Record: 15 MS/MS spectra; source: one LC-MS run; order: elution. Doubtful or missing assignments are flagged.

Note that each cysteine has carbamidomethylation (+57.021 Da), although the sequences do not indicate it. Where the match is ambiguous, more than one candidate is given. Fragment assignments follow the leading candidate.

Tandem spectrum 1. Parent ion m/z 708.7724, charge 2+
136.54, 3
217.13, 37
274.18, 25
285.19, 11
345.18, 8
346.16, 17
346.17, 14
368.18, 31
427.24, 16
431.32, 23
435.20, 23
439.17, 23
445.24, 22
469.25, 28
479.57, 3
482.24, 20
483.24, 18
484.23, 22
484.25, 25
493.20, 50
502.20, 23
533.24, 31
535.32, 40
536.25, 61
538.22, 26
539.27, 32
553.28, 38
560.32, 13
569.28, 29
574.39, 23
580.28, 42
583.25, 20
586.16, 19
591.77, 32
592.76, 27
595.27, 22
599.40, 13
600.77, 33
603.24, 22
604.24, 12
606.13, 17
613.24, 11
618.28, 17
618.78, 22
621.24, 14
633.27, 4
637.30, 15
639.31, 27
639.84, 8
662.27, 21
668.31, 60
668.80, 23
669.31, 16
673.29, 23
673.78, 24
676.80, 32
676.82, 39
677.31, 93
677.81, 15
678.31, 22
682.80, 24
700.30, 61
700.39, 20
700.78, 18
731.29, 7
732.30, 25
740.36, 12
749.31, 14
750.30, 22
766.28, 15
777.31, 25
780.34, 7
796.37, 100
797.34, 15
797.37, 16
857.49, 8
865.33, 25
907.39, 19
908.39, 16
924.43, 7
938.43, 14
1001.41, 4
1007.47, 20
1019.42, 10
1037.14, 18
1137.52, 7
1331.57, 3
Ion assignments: {"345.18": "y2 +YY", "482.24": "y3 +H", "553.28": "y4 +A", "668.31": "y5 +D", "796.37": "y6 +Q", "924.43": "y7 +Q", "536.25": "y8^2 +M(+15.99)", "600.77": "y9^2 +E", "217.13": "b2 +SE", "346.16": "b3 +E", "493.20": "b4 +M(+15.99)", "621.24": "b5 +Q", "749.31": "b6 +Q", "535.32": "y4-H2O", "603.24": "b5-H2O", "731.29": "b6-H2O", "732.30": "b6-NH3", "907.39": "y7-NH3 or a8", "797.34": "y6 M+1"}
Assignment: SEEM(+15.99)QQDAHYY
Conf.: 0.99
Modified residues: oxidation on M4
Theoretical neutral mass: 1415.5300 Da
Error: +0.2 ppm
Intensity explained: 29%
Protein: Uncharacterized protein YER121W (YER121W, P40076)
Residues: 18-28
Specificity: one end was not made by the enzyme

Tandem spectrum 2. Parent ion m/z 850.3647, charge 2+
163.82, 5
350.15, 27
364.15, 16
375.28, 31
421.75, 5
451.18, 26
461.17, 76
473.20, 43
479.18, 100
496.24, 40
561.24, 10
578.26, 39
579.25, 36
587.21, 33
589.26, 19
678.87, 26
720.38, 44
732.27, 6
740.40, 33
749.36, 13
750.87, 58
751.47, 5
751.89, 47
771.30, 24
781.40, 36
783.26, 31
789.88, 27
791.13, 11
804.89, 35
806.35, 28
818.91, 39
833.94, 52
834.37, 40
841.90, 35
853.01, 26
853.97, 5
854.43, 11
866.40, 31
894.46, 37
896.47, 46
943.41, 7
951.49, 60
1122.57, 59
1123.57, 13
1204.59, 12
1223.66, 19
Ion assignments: {"375.28": "y3 +ISR", "740.40": "y6 +SYD", "894.46": "y8 +PG", "951.49": "y9 +G", "1122.57": "y11 +GN", "350.15": "b3 +DM(+15.99)S", "479.18": "b4 +E", "578.26": "b5 +V", "749.36": "b7 +GN", "806.35": "b8 +G", "1204.59": "y12-NH3", "461.17": "b4-H2O", "561.24": "b5-NH3", "732.27": "b7-NH3", "943.41": "b10-NH3", "451.18": "a4", "1123.57": "y11 M+1"}
Assignment: DM(+15.99)SEVGNGPGSYDISR
Conf.: 0.90
Modified residues: oxidation on M2
Theoretical neutral mass: 1698.7155 Da
Error: -0.4 ppm
Intensity explained: 41%
Protein: Iron transporter FTH1 (FTH1, P38310)
Residues: 329-344
Specificity: one end was not made by the enzyme

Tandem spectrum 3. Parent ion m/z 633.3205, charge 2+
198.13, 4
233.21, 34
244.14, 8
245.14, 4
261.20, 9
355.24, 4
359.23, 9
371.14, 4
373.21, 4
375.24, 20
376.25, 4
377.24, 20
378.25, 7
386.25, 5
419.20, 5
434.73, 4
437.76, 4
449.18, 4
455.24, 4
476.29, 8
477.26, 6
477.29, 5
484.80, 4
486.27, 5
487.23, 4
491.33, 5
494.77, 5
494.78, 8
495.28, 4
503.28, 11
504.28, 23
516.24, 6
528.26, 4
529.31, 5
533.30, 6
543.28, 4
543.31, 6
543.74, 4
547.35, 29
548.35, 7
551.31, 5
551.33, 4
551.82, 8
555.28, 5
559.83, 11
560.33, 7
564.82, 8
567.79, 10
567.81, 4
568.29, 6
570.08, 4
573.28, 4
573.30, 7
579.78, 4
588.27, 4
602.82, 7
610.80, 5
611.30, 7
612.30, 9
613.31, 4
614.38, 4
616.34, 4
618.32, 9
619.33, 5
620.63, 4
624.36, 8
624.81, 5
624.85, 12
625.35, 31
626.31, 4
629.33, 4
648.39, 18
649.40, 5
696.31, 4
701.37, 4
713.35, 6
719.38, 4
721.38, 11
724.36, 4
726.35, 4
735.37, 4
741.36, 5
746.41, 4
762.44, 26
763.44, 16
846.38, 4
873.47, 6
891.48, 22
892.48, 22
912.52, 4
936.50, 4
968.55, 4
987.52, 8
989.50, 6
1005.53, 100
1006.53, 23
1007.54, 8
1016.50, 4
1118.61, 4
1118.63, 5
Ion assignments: {"377.24": "y3 +ETK", "547.35": "y5 +GI", "648.39": "y6 +T", "762.44": "y7 +N", "891.48": "y8 +E", "1005.53": "y9 +N", "503.28": "y9^2", "1118.63": "y10 +L", "559.83": "y10^2", "261.20": "b2 +FL", "375.24": "b3 +N", "504.28": "b4 +E", "618.32": "b5 +N", "719.38": "b6 +T", "359.23": "y3-H2O", "529.31": "y5-H2O", "873.47": "y8-H2O", "987.52": "y9-H2O", "486.27": "b4-H2O", "701.37": "b6-H2O", "233.21": "a2", "476.29": "a4", "624.36": "precursor-H2O^2", "376.25": "b3 M+1", "378.25": "y3 M+1", "548.35": "y5 M+1", "619.33": "b5 M+1", "649.40": "y6 M+1", "763.44": "y7 M+1", "1006.53": "y9 M+1"}
Assignment: FLNENTGIETK
Conf.: 0.99
Modified residues: none
Theoretical neutral mass: 1264.6299 Da
Error: -2.8 ppm
Intensity explained: 53%
Protein: Endosomal protein P24B (EMP24, P32803)
Residues: 100-110
Specificity: one end was not made by the enzyme

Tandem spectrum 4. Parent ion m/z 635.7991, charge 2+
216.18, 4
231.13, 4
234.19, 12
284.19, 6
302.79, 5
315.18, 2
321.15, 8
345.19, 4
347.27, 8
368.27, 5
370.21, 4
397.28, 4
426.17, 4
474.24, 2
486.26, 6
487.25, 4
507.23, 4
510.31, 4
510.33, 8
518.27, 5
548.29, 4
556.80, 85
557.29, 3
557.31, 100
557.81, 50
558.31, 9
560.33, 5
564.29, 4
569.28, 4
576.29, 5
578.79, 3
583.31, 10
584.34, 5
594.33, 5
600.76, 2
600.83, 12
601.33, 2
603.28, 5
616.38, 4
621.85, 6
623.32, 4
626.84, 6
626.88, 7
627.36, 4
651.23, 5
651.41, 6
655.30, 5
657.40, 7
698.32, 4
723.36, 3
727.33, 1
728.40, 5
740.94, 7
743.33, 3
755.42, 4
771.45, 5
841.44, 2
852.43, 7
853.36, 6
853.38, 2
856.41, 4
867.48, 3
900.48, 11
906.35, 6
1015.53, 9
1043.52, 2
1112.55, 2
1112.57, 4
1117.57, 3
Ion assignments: {"234.19": "y2 +SK", "347.27": "y3 +I", "510.33": "y4 +Y", "657.40": "y5 +F", "900.48": "y7 +DQ", "1015.53": "y8 +D", "1112.57": "y9 +P", "556.80": "y9^2", "486.26": "b5", "216.18": "y2-H2O", "743.33": "b7-H2O", "906.35": "b8-H2O", "626.84": "precursor-H2O^2"}
Assignment: ASPDDQFYISK
Conf.: 0.99
Modified residues: none
Theoretical neutral mass: 1269.5877 Da
Error: -3.2 ppm
Intensity explained: 30%
Protein: Low-affinity phosphate transporter PHO91 (PHO91, P27514)
Residues: 62-72
Specificity: one end was not made by the enzyme

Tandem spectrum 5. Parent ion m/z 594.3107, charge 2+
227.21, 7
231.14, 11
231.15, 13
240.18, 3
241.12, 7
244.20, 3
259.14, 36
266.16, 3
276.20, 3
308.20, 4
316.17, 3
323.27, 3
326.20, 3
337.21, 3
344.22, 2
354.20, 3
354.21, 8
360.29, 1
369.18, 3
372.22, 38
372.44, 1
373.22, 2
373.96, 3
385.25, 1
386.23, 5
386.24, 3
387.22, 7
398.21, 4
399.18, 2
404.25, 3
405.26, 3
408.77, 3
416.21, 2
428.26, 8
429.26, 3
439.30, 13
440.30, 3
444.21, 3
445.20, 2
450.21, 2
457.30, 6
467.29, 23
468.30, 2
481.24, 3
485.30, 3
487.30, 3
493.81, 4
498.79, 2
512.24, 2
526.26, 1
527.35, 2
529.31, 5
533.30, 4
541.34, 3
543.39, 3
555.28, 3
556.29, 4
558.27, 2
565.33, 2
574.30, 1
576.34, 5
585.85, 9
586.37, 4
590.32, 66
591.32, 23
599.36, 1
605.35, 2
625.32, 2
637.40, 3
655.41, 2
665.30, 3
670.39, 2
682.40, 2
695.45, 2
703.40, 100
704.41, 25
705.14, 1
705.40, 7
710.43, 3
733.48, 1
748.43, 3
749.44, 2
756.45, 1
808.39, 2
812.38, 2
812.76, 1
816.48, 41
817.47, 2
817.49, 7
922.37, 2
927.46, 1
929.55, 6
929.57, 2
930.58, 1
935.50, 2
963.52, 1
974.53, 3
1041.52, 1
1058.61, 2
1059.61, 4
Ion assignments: {"276.20": "y2 +EK", "404.25": "y3 +Q", "533.30": "y4 +E", "590.32": "y5 +G", "703.40": "y6 +L", "816.48": "y7 +I", "929.55": "y8 +L", "1058.61": "y9 +E", "259.14": "b2 +EE", "372.22": "b3 +L", "485.30": "b4 +I", "655.41": "b6 +LG", "386.23": "y3-H2O", "387.22": "y3-NH3", "241.12": "b2-H2O", "354.21": "b3-H2O", "467.29": "b4-H2O", "637.40": "b6-H2O", "231.15": "a2", "457.30": "a4", "591.32": "y5 M+1", "704.41": "y6 M+1", "817.47": "y7 M+1"}
Assignment: EELILGEQEK
Conf.: 0.99
Modified residues: none
Theoretical neutral mass: 1186.6081 Da
Error: -1.1 ppm
Intensity explained: 65%
Protein: Protein CAJ1 (CAJ1, P39101)
Residues: 373-382
Specificity: one end was not made by the enzyme

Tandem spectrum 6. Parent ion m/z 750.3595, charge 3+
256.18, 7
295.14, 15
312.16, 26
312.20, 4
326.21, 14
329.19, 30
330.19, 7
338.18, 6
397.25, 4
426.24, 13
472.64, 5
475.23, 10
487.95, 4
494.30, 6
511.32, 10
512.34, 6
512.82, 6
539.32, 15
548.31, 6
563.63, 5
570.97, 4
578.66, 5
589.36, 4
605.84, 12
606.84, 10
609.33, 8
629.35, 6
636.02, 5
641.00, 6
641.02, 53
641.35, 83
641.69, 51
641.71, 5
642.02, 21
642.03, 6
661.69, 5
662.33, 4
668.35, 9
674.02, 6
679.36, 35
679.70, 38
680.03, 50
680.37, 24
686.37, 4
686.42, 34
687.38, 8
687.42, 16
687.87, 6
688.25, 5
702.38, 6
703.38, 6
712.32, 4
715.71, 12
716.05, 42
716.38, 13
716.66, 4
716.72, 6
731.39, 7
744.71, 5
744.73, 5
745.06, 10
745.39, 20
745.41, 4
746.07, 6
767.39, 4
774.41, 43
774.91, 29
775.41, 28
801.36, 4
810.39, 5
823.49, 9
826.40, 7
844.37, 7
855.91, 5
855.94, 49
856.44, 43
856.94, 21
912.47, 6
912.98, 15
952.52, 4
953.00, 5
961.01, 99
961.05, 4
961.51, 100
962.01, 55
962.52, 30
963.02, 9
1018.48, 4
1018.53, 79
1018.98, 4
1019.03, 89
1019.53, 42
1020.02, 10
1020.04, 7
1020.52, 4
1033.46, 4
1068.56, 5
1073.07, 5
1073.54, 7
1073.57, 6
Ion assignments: {"589.36": "y5", "295.14": "y5^2", "686.42": "y6 +P", "823.49": "y7 +H", "1073.54": "y9 +YS", "605.84": "y10^2 +H", "774.41": "y13^2 +SSY", "855.94": "y14^2 +Y", "912.47": "y15^2 +L", "961.01": "y16^2 +P", "641.35": "y16^3", "1018.53": "y17^2 +D", "679.70": "y17^3", "329.19": "b3 +NVD", "426.24": "b4 +P", "539.32": "b5 +L", "702.38": "b6 +Y", "668.35": "y6-H2O", "312.16": "b3-NH3", "511.32": "b9-H2O^2 or a5"}
Assignment: NVDPLYSSYHYSHPTLAER
Conf.: 0.90
Modified residues: none
Theoretical neutral mass: 2248.0549 Da
Error: +0.8 ppm
Intensity explained: 34%
Protein: CAAX prenyl protease 1 (STE24, P47154)
Residues: 422-440
Specificity: one end was not made by the enzyme

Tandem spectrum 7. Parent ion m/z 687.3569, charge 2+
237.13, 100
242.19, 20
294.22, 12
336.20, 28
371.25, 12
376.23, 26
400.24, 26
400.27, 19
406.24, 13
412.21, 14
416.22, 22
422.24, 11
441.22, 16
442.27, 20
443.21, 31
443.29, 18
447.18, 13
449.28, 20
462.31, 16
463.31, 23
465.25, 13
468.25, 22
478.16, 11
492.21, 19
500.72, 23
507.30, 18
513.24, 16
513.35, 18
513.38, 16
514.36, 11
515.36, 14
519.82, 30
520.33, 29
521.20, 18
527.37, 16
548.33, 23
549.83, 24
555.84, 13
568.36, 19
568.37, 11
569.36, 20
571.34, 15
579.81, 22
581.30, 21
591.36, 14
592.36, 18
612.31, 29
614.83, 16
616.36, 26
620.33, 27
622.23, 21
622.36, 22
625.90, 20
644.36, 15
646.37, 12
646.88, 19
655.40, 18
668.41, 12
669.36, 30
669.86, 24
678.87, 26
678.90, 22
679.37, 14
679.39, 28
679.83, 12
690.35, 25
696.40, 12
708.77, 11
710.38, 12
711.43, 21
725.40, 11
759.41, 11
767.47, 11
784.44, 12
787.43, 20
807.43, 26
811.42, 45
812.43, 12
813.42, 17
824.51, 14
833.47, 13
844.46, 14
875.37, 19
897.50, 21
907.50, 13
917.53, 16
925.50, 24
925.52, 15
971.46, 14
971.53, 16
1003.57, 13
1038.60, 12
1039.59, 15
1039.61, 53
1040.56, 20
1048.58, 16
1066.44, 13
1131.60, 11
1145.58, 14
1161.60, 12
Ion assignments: {"237.13": "y2 +AM(+15.99)", "336.20": "y3 +V", "449.28": "y4 +I", "1003.57": "y9", "371.25": "b3 +DVR", "468.25": "b4 +P", "925.50": "b8", "1038.60": "b9 +I", "907.50": "b8-H2O", "527.37": "a5"}
Assignment: DVRPSQELIVAM(+15.99)
Conf.: 0.40

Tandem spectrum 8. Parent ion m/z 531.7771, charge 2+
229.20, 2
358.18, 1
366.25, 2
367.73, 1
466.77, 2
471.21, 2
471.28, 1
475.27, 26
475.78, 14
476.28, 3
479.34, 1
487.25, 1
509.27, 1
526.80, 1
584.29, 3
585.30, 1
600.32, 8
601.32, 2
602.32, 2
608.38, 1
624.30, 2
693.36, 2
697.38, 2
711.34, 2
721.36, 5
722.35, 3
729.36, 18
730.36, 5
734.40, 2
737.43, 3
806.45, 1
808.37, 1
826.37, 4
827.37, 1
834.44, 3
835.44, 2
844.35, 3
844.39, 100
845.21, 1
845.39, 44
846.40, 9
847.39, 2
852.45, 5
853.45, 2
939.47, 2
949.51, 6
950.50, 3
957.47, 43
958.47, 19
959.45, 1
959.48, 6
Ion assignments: {"229.20": "y2 +PL", "366.25": "y3 +H", "737.43": "y6 +EEL", "852.45": "y7 +D", "949.51": "y8 +P", "475.27": "y8^2", "584.29": "b5", "697.38": "b6 +L", "585.30": "b5 M+1", "853.45": "y7 M+1", "950.50": "y8 M+1"}
Assignment: IPDEELHPL
Conf.: 0.90
Modified residues: none
Theoretical neutral mass: 1061.5393 Da
Error: +0.3 ppm
Intensity explained: 15%
Protein: Diacylglycerol pyrophosphate phosphatase 1 (DPP1, Q05521)
Residues: 276-284
Specificity: one end was not made by the enzyme

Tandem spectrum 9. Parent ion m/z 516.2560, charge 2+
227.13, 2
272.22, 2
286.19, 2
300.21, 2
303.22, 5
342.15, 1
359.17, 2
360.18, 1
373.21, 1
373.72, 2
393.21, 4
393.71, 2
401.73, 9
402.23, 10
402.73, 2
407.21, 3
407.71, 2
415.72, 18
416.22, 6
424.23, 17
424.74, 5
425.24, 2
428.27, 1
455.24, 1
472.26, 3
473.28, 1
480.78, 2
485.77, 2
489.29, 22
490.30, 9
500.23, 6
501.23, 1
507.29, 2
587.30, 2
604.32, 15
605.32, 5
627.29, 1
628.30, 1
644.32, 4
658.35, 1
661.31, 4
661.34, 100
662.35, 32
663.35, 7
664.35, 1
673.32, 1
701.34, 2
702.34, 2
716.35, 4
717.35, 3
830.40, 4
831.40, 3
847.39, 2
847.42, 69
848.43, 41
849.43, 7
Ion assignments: {"303.22": "y2 +QR", "489.29": "y3 +W", "604.32": "y4 +D", "661.34": "y5 +G", "847.42": "y6 +W", "424.23": "y6^2", "480.78": "y7^2 +L", "587.30": "y4-NH3", "644.32": "y5-NH3", "830.40": "y6-NH3", "701.34": "a6", "490.30": "y3 M+1", "605.32": "y4 M+1", "662.35": "y5 M+1", "831.40": "y6-NH3 M+1", "848.43": "y6 M+1"}
Assignment: ALWGDWQR
Conf.: 0.99
Modified residues: none
Theoretical neutral mass: 1030.4985 Da
Error: -1.0 ppm
Intensity explained: 72%
Protein: Uncharacterized vacuolar membrane protein YNL115C (YNL115C, P53925)
Residues: 589-596
Specificity: one end was not made by the enzyme

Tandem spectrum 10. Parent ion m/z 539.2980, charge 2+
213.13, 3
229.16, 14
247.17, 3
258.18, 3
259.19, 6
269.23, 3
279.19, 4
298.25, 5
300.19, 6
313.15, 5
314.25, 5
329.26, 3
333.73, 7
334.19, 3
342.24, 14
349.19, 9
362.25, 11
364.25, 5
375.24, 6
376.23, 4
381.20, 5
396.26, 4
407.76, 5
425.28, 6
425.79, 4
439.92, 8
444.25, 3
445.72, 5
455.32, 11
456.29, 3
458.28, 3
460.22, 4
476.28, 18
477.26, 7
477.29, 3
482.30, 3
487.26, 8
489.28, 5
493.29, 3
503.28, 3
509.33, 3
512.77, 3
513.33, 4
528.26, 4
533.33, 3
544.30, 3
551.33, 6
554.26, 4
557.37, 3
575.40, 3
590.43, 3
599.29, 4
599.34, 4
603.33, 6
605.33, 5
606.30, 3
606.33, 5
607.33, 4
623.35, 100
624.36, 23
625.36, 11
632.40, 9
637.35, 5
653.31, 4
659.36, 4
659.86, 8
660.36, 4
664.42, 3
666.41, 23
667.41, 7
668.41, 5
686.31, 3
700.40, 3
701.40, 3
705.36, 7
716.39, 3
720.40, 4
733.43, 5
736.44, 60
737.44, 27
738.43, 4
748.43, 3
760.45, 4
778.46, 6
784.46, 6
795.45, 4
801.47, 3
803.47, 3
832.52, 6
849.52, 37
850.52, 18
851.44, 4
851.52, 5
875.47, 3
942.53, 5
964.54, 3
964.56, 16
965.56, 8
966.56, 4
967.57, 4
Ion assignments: {"362.25": "y3 +SQK", "476.28": "y4 +N", "623.35": "y5 +F", "736.44": "y6 +L", "849.52": "y7 +L", "964.56": "y8 +D", "229.16": "b2 +LD", "342.24": "b3 +L", "455.32": "b4 +L", "716.39": "b6 +FN", "803.47": "b7 +S", "258.18": "y2-NH3", "458.28": "y4-H2O", "605.33": "y5-H2O", "832.52": "y7-NH3", "456.29": "b4 M+1", "477.26": "y4 M+1", "624.36": "y5 M+1", "737.44": "y6 M+1", "850.52": "y7 M+1", "965.56": "y8 M+1"}
Assignment: LDLLFNSQK
Conf.: 0.99
Modified residues: none
Theoretical neutral mass: 1076.5866 Da
Error: -4.8 ppm
Intensity explained: 51%
Protein: Calcium-transporting ATPase 2 (PMC1, P38929)
Residues: 718-726
Specificity: one end was not made by the enzyme

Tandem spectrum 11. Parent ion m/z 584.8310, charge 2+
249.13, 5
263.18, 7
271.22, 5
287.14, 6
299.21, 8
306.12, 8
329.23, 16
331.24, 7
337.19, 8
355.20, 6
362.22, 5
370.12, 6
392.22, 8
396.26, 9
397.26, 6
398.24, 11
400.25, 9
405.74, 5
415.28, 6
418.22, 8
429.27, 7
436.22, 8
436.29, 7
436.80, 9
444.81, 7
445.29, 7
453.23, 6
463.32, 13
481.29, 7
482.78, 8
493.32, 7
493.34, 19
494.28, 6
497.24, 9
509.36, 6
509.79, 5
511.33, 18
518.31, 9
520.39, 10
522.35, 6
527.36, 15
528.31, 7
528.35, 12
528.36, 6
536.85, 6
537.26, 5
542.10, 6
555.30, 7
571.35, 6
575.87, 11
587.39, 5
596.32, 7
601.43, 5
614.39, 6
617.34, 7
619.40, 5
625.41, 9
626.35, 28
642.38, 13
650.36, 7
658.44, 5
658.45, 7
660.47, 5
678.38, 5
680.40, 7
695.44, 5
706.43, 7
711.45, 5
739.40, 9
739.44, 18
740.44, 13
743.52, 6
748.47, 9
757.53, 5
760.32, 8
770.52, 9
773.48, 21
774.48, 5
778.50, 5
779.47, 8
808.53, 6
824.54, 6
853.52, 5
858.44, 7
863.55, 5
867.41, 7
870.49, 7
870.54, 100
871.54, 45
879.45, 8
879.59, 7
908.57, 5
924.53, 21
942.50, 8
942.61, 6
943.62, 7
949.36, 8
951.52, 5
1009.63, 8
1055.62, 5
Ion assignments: {"601.43": "y5", "658.45": "y6 +G", "773.48": "y7 +D", "870.54": "y8 +P", "299.21": "b3 +ANL", "396.26": "b4 +P", "511.33": "b5 +D", "924.53": "b9", "853.52": "y8-NH3", "493.34": "b5-H2O", "678.38": "b7-H2O", "271.22": "a3", "575.87": "precursor-H2O^2", "774.48": "y7 M+1", "871.54": "y8 M+1"}
Assignment: ANLPDGKLDLL
Conf.: 0.50

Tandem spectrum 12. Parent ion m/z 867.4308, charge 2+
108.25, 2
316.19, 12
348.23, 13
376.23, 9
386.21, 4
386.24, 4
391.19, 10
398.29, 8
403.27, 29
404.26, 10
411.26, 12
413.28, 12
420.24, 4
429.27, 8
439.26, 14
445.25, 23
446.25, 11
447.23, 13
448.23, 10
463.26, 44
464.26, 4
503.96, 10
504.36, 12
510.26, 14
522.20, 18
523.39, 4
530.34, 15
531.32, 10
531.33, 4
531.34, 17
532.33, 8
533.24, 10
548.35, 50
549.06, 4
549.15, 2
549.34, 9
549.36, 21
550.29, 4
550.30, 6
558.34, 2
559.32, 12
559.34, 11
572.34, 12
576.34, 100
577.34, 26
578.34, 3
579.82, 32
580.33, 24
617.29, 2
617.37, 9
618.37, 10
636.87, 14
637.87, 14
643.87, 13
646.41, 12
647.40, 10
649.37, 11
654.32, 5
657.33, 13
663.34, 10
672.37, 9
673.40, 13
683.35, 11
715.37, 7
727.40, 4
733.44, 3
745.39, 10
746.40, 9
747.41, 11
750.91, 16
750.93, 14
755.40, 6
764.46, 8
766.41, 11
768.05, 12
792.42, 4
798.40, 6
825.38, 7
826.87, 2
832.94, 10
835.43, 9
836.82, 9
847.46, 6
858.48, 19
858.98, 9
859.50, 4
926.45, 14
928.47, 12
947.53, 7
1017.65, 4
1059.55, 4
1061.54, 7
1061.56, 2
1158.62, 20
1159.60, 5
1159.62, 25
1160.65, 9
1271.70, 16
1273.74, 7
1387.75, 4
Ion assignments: {"404.26": "y3 +QEK", "617.37": "y5 +NV", "746.40": "y6 +E", "1061.54": "y9 +DSL", "531.34": "y9^2", "1158.62": "y10 +P", "579.82": "y10^2", "1271.70": "y11 +L", "348.23": "b3 +FSI", "463.26": "b4 +D", "576.34": "b5 +L", "673.40": "b6 +P", "386.21": "y3-H2O", "928.47": "y8-H2O", "445.25": "b4-H2O", "558.34": "b5-H2O", "548.35": "a5", "847.46": "a8", "858.48": "precursor-H2O^2", "464.26": "b4 M+1", "577.34": "b5 M+1", "1159.60": "y10 M+1"}
Assignment: FSIDLPDSLENVQEK
Conf.: 0.99
Modified residues: none
Theoretical neutral mass: 1732.8519 Da
Error: -2.8 ppm
Intensity explained: 37%
Protein: GTP-binding protein RHO1 (RHO1, P06780)
Residues: 89-103
Specificity: one end was not made by the enzyme

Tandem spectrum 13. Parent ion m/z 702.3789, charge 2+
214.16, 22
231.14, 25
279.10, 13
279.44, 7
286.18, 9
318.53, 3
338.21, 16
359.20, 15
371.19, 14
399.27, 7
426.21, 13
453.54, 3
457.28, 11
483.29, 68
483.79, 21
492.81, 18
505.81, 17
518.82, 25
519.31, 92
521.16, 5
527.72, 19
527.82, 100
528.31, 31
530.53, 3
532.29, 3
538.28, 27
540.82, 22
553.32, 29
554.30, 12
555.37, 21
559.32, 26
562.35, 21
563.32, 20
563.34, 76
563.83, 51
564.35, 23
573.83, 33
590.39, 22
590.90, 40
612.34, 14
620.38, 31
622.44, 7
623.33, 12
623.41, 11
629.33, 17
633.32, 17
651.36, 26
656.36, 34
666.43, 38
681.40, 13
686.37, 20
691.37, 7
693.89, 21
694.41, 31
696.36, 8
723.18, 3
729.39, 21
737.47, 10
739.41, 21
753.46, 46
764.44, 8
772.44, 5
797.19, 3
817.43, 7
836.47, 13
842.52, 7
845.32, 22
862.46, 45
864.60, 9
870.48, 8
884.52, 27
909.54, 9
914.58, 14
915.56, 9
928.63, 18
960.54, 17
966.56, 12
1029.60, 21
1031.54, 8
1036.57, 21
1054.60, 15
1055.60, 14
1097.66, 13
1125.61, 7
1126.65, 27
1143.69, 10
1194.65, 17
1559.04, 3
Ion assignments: {"279.10": "y2 +IF", "651.36": "y6", "286.18": "b2 +ER", "399.27": "b3 +L", "553.32": "b5 +PG", "666.43": "b6 +I", "753.46": "b7 +S", "1054.60": "b10 +ETA", "527.82": "b10^2", "1125.61": "b11 +A", "563.34": "b11^2", "633.32": "y6-H2O", "864.60": "b8-H2O", "966.56": "b9-NH3", "1036.57": "b10-H2O", "371.19": "a3", "554.30": "b5 M+1"}
Assignment: ERLPGISETAAIF
Conf.: 0.98
Modified residues: none
Theoretical neutral mass: 1402.7456 Da
Error: -1.7 ppm
Intensity explained: 25%
Protein: Succinate dehydrogenase [ubiquinone] flavoprotein subunit, mitochondrial (SDH1, Q00711)
Residues: 369-381
Specificity: one end was not made by the enzyme

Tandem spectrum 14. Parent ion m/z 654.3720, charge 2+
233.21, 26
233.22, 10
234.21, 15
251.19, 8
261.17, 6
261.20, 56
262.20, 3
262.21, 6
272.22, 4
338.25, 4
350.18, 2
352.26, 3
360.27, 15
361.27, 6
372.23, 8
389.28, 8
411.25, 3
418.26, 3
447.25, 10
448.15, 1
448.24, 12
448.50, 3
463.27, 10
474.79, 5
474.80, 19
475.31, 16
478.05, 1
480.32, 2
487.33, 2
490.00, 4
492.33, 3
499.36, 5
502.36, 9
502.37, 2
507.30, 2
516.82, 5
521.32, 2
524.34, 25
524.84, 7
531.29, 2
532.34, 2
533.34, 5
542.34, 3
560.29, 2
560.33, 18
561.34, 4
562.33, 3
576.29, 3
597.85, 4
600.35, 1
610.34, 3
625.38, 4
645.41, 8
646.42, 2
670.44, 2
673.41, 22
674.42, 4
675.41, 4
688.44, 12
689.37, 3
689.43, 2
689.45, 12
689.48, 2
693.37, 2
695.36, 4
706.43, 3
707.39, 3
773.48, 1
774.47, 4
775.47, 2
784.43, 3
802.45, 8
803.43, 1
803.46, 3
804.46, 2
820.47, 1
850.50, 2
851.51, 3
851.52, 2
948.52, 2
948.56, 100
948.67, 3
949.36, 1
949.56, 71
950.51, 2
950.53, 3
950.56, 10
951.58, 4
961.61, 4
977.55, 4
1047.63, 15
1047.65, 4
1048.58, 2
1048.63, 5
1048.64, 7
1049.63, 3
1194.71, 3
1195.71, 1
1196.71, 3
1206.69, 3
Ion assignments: {"389.28": "y3 +LEK", "502.36": "y4 +L", "688.44": "y5 +W", "851.51": "y6 +Y", "948.56": "y7 +P", "474.80": "y7^2", "1047.63": "y8 +V", "524.34": "y8^2", "1194.71": "y9 +F", "261.20": "b2 +IF", "360.27": "b3 +V", "372.23": "y3-NH3", "670.44": "y5-H2O", "233.21": "a2", "689.37": "y5 M+1", "1195.71": "y9 M+1"}
Assignment: IFVPYWLLEK
Conf.: 0.90
Modified residues: none
Theoretical neutral mass: 1306.7325 Da
Error: -2.4 ppm
Intensity explained: 40%
Protein: NADPH-dependent 1-acyldihydroxyacetone phosphate reductase (AYR1, P40471)
Residues: 264-273
Specificity: one end was not made by the enzyme

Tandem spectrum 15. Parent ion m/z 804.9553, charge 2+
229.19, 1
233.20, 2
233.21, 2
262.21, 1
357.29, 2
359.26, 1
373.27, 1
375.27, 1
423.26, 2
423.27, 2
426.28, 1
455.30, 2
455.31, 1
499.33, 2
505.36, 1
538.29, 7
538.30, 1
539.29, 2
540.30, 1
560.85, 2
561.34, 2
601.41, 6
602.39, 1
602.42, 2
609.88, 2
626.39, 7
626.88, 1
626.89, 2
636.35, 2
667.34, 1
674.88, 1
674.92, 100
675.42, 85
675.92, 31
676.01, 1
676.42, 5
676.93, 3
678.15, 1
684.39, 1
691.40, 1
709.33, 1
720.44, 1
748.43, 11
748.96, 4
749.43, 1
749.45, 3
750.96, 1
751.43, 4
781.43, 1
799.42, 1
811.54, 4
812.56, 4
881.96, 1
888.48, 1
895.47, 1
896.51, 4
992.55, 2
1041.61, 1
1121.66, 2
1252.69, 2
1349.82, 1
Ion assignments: {"357.29": "y3 +KPL", "601.41": "y5 +PF", "811.54": "y7 +PL", "626.39": "y11^2", "674.92": "y12^2 +P", "748.43": "y13^2 +F", "233.20": "a2", "602.39": "y5 M+1"}
Assignment: IFPPIDDPLPFKPL
Conf.: 0.90
Modified residues: none
Theoretical neutral mass: 1607.8963 Da
Error: -0.2 ppm
Intensity explained: 39%
Protein: Diacylglycerol pyrophosphate phosphatase 1 (DPP1, Q05521)
Residues: 246-259
Specificity: one end was not made by the enzyme

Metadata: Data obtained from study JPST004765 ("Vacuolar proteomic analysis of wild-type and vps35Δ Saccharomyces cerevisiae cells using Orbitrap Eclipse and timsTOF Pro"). The sample derives from Saccharomyces cerevisiae. The sample: strain: BY4741; material: isolated vacuoles; genotype: wild type; time: stationary phase. Cleaved with trypsin. Low-resolution MS/MS; allow 0.5 m/z on fragment masses.